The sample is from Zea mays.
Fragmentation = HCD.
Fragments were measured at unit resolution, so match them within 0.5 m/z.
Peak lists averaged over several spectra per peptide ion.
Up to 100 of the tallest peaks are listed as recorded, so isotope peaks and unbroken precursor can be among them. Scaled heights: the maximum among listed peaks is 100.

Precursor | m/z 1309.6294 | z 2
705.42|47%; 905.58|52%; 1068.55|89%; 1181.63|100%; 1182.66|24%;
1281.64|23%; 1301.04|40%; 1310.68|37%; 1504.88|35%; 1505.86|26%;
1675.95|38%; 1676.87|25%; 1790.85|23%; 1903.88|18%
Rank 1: DGGLLMQLDGNSHVIYAETEAAGTR
Confidence: 90%
Mods: none
Calculated monoisotopic mass: 2617.2442 Da
Intensity explained: 90%
Fragment matches: [(705.42, "y7"), (905.58, "y9"), (1068.55, "y10"), (1181.63, "y11"), (1504.88, "y14"), (1675.95, "y16"), (1790.85, "y17"), (1903.88, "y18"), (1301.04, "precursor-H2O++"), (1182.66, "y11 13C"), (1505.86, "y14 13C"), (1676.87, "y16 13C")]